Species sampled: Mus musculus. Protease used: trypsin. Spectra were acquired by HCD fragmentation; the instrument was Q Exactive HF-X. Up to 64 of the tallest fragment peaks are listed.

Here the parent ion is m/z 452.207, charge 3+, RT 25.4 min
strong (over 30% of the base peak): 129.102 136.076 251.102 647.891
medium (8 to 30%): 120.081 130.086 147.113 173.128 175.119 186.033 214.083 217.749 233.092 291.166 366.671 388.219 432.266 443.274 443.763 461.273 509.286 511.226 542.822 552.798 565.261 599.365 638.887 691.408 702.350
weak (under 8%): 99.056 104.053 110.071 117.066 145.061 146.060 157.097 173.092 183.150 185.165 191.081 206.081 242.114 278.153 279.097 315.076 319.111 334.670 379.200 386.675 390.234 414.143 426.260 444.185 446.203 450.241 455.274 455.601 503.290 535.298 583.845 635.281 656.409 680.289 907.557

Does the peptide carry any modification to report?
Modifications to report: none.

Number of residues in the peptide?
The peptide has 11 residues.

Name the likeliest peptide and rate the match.
QERNFDDATMK, firm

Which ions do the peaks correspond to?
104.053 -> M immonium | 120.081 -> F immonium | 129.102 -> y1-H2O+ | 130.086 -> y1-NH3+ | 147.113 -> y1+ | 278.153 -> y2+ | 379.200 -> y3+ | 386.675 -> b6-H2O++ | 444.185 -> b7-H2O++ | 446.203 -> precursor-H2O+++ | 450.241 -> y4+ | 511.226 -> b4-NH3+ | 565.261 -> y5+ | 680.289 -> y6+

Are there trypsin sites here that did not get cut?
The enzyme failed to cut after R3, giving a count of 1.

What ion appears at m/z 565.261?
That's y5+ at m/z 565.261, in other words the last 5 residues (DATMK), charge 1+.

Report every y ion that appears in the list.
y1, y2, y3, y4, y5 and y6.

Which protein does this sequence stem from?
Calponin-2 (Cnn2, Q08093), residues 150 to 160.